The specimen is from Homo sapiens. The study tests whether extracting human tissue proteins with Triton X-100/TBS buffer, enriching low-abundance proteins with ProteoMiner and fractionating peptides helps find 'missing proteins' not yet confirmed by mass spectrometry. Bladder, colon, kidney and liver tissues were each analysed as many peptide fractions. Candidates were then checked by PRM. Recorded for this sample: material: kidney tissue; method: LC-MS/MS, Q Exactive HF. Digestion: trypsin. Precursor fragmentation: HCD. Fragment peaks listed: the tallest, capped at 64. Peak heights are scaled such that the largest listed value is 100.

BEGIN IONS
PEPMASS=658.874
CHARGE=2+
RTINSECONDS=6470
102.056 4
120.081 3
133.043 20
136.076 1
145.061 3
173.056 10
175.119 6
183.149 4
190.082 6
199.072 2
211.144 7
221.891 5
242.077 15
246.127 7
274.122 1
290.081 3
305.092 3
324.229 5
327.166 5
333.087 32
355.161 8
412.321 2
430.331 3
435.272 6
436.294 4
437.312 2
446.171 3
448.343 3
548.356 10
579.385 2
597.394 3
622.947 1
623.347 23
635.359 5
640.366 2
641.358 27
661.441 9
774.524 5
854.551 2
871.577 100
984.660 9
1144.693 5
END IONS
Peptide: [+43.0058]-EC[+57.0215]LPLIIFLR
Probability: 0.99
Close rivals: none found
Chemical formula: C61H101N15O15S; Monoisotopic mass: 1315.7322 Da; Backbone bonds with an ion: 8 of 9; Protein's organism: Homo sapiens; Measured neutral mass: 1315.733 Da; Order taken from the database: F8-L9
Peaks accounted for:
| m/z | ion |
|---|---|
| 102.06 | immonium E |
| 120.08 | immonium F |
| 133.04 | immonium C(cam) |
| 145.06 | a1 |
| 173.06 | b1 |
| 175.12 | y1 |
| 183.15 | internal LP-CO |
| 211.14 | internal LP |
| 246.13 | internal C[+57.0215]L-CO |
| 274.12 | internal C[+57.0215]L |
| 305.09 | a2 |
| 324.23 | internal LPL |
| 333.09 | b2 |
| 435.27 | y3 |
| 436.29 | y7^2+ |
| 437.31 | internal LPLI |
| 446.17 | b3 |
| 548.36 | y4 |
| 661.44 | y5 |
| 774.52 | y6 |
| 854.55 | y7-NH3 |
| 871.58 | y7 |
| 984.66 | y8 |
| 1144.69 | y9 |